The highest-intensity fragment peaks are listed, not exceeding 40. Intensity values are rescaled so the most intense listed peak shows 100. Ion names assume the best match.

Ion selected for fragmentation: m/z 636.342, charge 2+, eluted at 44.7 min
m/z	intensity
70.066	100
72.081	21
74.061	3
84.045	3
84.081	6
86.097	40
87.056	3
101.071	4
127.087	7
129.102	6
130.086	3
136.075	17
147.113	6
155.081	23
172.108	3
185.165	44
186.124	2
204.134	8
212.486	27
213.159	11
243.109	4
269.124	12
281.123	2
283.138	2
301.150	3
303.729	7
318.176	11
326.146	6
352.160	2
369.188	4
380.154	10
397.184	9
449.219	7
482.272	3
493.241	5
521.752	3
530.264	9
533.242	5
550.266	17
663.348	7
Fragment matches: 147.113: y1, 204.134: y2, 318.176: y3, 449.219: y4, 550.266: y5, 663.348: y6, 530.264: y11^2, 213.159: b2, 129.102: y1-18, 130.086: y1-17, 186.124: y2-18, 301.150: y3-17, 533.242: y5-17, 521.752: y11-17^2, 185.165: a2, 127.087: internal PG-28, 155.081: internal PG, 243.109: internal NGA, 269.124: internal PGN, 326.146: internal PGNG, 397.184: internal PGNGA, 70.066: Imm-P, 72.081: Imm-V, 74.061: Imm-T, 84.081: Imm-K-17, 86.097: Imm-L/I, 87.056: Imm-N
Peptide call: LVPGNGAITMNGK 99%
Mods: none
Share of listed intensity explained: 81%
Backbone bonds with an ion: 7 of 12
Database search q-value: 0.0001
Protein match: Small ribosomal subunit protein uS9 (rpsI, A0A3F3HGJ4)
Species: Fructobacillus tropaeoli
Neutral mass: 1270.669 Da
Order taken from the database: L1-V2, P3-A7

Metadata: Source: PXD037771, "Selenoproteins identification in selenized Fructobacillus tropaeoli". The sample originates from Fructobacillus tropaeoli. Recorded for this sample: strain: CRL 2034; material: cell-free extract; medium: MRSf; time: 24 h growth; extract: size-exclusion chromatography selenium peak fraction, trypsin digest. Proteins were proteolysed with trypsin. Spectra were acquired by HCD fragmentation; the instrument was Q Exactive HF.